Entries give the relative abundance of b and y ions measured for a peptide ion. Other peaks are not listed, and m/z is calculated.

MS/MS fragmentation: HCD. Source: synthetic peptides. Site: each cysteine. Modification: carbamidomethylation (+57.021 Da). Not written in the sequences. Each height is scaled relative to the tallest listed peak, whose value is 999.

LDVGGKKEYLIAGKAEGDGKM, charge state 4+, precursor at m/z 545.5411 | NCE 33
(1103.609, 100) = b10, (1076.541, 60) = y11, (990.525, 160) = b9, (963.456, 290) = y10, (926.485, 80) = y18++, (922.991, 40) = b18++, (892.419, 230) = y9, (835.398, 50) = y8
(827.462, 40) = b8, (805.416, 80) = y15++, (741.369, 60) = y14++, (736.927, 50) = b14++, (707.303, 320) = y7, (698.420, 50) = b7, (689.358, 709) = y20+++, (677.369, 80) = b20+++
(676.848, 70) = y13++, (651.015, 729) = y19+++, (644.369, 50) = b12++, (636.266, 160) = y6, (634.670, 90) = b19+++, (617.993, 959) = y18+++, (608.850, 110) = b11++, (598.985, 100) = y17+++
(595.316, 210) = y12++, (579.978, 60) = y16+++, (570.325, 70) = b6, (552.308, 110) = b10++, (538.774, 619) = y11++, (537.280, 60) = y15+++, (507.223, 280) = y5, (495.766, 80) = b9++
(482.232, 839) = y10++, (450.202, 90) = y4, (446.713, 300) = y9++, (418.203, 80) = y8++, (414.235, 50) = b8++, (385.208, 30) = b4, (359.518, 20) = y11+++, (335.175, 420) = y3
(328.187, 110) = b3, (279.137, 30) = y8+++, (278.153, 120) = y2, (229.118, 999) = b2, (225.604, 20) = y4++, (150.058, 450) = y1

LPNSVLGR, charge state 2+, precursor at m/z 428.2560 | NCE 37
(742.421, 250) = y7, (645.368, 999) = y6, (531.325, 589) = y5, (444.293, 150) = y4, (371.714, 110) = y7++, (345.224, 360) = y3, (232.140, 140) = y2, (211.144, 50) = b2
(175.119, 150) = y1

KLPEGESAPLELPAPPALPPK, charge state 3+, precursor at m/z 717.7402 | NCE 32
(1432.768, 10) = b14, (1264.678, 170) = b12, (1151.594, 430) = b11, (1129.662, 30) = y11, (1022.552, 180) = b10, (1000.619, 50) = y10, (887.535, 999) = y9, (812.415, 400) = b8
(790.482, 100) = y8, (719.445, 719) = y7, (654.346, 30) = b6, (632.843, 10) = b12++, (622.392, 120) = y6, (576.301, 60) = b11++, (511.779, 30) = b10++, (500.813, 40) = y10++
(468.282, 20) = b4, (455.237, 110) = b9++, (454.302, 40) = y4, (444.271, 230) = y9++, (406.711, 10) = b8++, (360.226, 599) = y7++, (341.218, 669) = y3, (311.700, 50) = y6++
(244.166, 90) = y2, (242.186, 40) = b2, (147.113, 40) = y1